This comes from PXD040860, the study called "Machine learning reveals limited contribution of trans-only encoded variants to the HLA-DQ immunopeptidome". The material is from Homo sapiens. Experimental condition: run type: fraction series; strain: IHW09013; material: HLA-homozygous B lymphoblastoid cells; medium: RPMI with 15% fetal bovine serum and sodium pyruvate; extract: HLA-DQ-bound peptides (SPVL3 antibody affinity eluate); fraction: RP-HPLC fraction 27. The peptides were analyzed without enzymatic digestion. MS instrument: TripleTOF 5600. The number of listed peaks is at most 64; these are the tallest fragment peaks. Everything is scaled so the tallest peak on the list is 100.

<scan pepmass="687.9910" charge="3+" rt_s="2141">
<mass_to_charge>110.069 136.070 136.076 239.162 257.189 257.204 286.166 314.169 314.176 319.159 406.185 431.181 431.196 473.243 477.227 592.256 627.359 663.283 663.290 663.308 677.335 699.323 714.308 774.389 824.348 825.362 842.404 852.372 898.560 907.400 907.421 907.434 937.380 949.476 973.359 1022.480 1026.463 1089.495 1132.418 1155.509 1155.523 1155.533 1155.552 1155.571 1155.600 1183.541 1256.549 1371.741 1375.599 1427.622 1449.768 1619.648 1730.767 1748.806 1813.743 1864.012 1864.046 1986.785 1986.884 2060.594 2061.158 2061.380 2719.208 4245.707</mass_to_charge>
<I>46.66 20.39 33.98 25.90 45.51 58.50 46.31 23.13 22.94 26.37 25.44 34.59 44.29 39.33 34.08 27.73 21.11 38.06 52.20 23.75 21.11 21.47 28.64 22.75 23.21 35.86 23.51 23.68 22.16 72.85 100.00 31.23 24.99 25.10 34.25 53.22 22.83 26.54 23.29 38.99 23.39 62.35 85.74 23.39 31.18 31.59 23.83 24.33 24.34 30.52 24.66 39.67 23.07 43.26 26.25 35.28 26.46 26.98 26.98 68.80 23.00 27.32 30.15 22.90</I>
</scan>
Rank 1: [Acetyl]-SAIQNLHSFDPFADASKGD
Est. probability: 99%
Mods: acetylation on the N-terminus; Share of listed intensity explained: 31%; Bonds covered: 9 of 18; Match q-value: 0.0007; Species: Homo sapiens; Order taken from the database: S1-I3, Q4-H7, S8-F9, P11-F12, K17-D19
Peak labels: y9 at 907.421, b10 at 1155.552, y10 at 1022.480, y7 at 663.290, Imm-H at 110.069, a3 at 286.166, internal DPFA at 431.196, y16 at 1748.806, y5 at 477.227, y6 at 592.256, y3 at 319.159, y4 at 406.185, y13-H2O at 1375.599, y12 at 1256.549, b3 at 314.169, y16-H2O at 1730.767